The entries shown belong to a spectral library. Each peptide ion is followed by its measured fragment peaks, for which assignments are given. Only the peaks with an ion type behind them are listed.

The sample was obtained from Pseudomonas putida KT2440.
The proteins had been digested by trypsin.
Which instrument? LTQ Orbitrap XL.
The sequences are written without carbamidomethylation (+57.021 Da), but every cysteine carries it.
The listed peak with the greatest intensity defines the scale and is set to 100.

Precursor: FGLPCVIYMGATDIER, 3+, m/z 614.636
129.066 (3) <int GA>; 136.075 (100) <immonium Y>; 175.118 (40) <y1>; 258.089 (7) <int PC>; 357.160 (21) <int PCV>; 417.244 (12) <y3>
532.277 (19) <y4>; 633.315 (23) <y5>; 634.327 (6) <y11++>; 674.331 (25) <b6>; 704.350 (6) <y6>; 761.377 (75) <y7>
787.417 (18) <b7>; 892.418 (29) <y8>; 1055.474 (16) <y9>
Posterior probability: 99%

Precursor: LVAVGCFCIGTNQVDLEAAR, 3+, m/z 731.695
175.119 (15) <y1>; 185.165 (50) <a2>; 213.159 (48) <b2>; 284.197 (38) <b3>; 317.193 (10) <y3>; 446.234 (4) <y4>
559.318 (29) <y5>; 674.346 (100) <y6>; 773.411 (47) <y7>; 901.479 (9) <y8>; 1015.514 (11) <y9>; 1155.573 (9) <y11-H2O>
1173.577 (19) <y11>
Posterior probability: 99%